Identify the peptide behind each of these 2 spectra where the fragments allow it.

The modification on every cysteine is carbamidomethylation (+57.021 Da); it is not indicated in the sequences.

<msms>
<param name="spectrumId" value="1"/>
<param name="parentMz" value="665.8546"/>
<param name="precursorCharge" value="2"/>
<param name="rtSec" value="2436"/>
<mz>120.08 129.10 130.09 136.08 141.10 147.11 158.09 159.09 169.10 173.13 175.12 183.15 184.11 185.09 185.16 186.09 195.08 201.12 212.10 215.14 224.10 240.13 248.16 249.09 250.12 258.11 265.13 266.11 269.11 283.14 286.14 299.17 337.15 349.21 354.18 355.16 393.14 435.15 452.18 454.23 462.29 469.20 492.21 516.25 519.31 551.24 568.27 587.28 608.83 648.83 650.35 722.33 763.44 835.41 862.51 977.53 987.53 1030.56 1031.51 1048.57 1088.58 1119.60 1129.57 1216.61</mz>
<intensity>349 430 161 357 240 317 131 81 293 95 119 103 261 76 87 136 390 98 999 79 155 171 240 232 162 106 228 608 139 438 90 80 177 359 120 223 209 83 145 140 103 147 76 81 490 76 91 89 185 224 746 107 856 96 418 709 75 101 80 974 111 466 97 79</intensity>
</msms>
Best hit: NPAADVIMGLTTK
Probability correct: 0.75
Fragment annotation: 129.10 y_1-H2O | 130.09 y_1-NH3 | 141.10 int. PA-CO | 147.11 y_1 | 169.10 int. PA | 184.11 a_2 | 195.08 b_2-NH3 | 212.10 b_2 | 215.14 int. LT | 240.13 int. PAA | 248.16 y_2 | 258.11 int. AAD | 265.13 b_3-H2O | 266.11 b_3-NH3 | 283.14 b_3 | 286.14 int. ADV | 337.15 b_4-NH3 | 349.21 y_3 | 354.18 b_4 | 355.16 int. PAAD | 452.18 b_5-NH3 | 454.23 int. PAADV | 462.29 y_4 | 469.20 b_5 | 519.31 y_5 | 551.24 b_6-NH3 | 568.27 b_6 | 608.83 y_12 2+ | 650.35 y_6 | 763.44 y_7 | 862.51 y_8 | 977.53 y_9 | 1030.56 y_10-H2O | 1048.57 y_10 | 1119.60 y_11

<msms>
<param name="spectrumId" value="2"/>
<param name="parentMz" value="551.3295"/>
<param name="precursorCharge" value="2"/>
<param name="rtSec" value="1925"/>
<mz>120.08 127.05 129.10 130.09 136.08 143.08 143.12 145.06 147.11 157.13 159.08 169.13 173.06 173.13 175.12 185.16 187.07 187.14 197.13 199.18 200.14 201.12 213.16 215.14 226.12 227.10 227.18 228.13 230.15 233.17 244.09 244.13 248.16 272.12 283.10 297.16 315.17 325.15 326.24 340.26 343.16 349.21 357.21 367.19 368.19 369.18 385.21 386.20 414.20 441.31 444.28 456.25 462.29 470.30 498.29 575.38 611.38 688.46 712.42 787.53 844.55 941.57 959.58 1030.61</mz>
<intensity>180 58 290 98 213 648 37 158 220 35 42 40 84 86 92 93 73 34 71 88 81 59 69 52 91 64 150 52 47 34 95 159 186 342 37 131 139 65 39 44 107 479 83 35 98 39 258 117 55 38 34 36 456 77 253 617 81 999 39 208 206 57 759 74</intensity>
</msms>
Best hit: AAN(deam)GVILITTK
Probability correct: 0.75
Other contenders: AAN(deam)GVIIITTK (prob. 0.20)
Fragment annotation (first sequence): 129.10 y_1-H2O | 130.09 y_1-NH3 | 143.08 b_2 | 145.06 int. N(deam)G-CO | 147.11 y_1 | 159.08 int. AN(deam)-CO | 173.06 int. N(deam)G | 185.16 int. VI-CO | 187.07 int. AN(deam) | 187.14 int. IT-CO | 197.13 int. IT-H2O | 199.18 int. IL-CO | 213.16 int. VI | 215.14 int. IT | 227.18 int. IL | 230.15 y_2-H2O | 244.09 int. AN(deam)G | 248.16 y_2 | 272.12 int. N(deam)GV | 326.24 int. VIL | 340.26 int. ILI | 343.16 int. AN(deam)GV | 349.21 y_3 | 385.21 int. N(deam)GVI | 386.20 a_5 | 414.20 b_5 | 441.31 int. ILIT | 444.28 y_4-H2O | 462.29 y_4 | 575.38 y_5 | 688.46 y_6 | 787.53 y_7 | 844.55 y_8 | 941.57 y_9-H2O | 959.58 y_9 | 1030.61 y_10

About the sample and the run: Enzymatic digestion was performed using trypsin. Recorded with HCD fragmentation (instrument: Q Exactive HF).